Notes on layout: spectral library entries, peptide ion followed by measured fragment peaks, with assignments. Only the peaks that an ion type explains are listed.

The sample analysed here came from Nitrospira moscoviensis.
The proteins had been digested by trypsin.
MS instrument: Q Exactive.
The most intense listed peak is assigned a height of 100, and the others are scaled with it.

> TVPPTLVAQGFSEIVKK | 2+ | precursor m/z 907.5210
129.102 59 y1-18
130.085 5 y1-17
147.112 9 y1
173.128 20 a2
181.096 3 int. PT-18
195.112 3 int. PP
199.107 3 int. PT
201.123 8 b2
215.137 3 int. TL
228.169 8 int. VK
257.196 4 y2-18
275.206 21 y2
294.181 4 int. VPP
296.160 10 int. PPT
312.190 4 int. PTL
374.273 10 y3
409.242 15 int. PPTL
411.259 3 int. PTLV
487.360 5 y4
508.311 19 int. PPTLV
579.351 7 int. PPTLVA
758.932 9 y14^2
798.458 5 y15-18^2
798.958 6 y15-18^2 isotope
807.462 100 y15^2
1018.551 3 y9-17
1035.580 5 y9
1106.616 19 y10
1205.684 10 y11
1318.755 3 y12
1516.865 9 y14
Conf.: near certain

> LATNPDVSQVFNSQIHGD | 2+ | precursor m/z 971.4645
157.133 36 a2
185.128 64 b2
188.102 10 int. TN-28
195.087 16 int. HG
198.086 13 int. TN-18
212.102 9 int. NP
213.086 40 int. PD
216.097 43 int. TN
242.149 8 int. QI
251.149 12 int. IH
268.164 32 b3-18
286.174 19 b3
287.134 13 int. ATN
312.154 31 int. PDV
315.165 12 int. VSQ
328.124 100 y3
329.182 8 int. SQI
382.208 25 b4-18
399.183 9 int. PDVS
400.222 8 b4
441.209 20 y4
477.207 10 int. FNSQ
527.244 20 int. PDVSQ
595.279 9 b6-17
612.292 10 b6
626.314 18 int. PDVSQV
656.301 27 y6
770.347 28 y7
917.406 60 y8
1016.477 28 y9
1231.570 65 y11
1428.659 10 y13-17
1445.657 12 y13
1542.696 50 y14
Conf.: near certain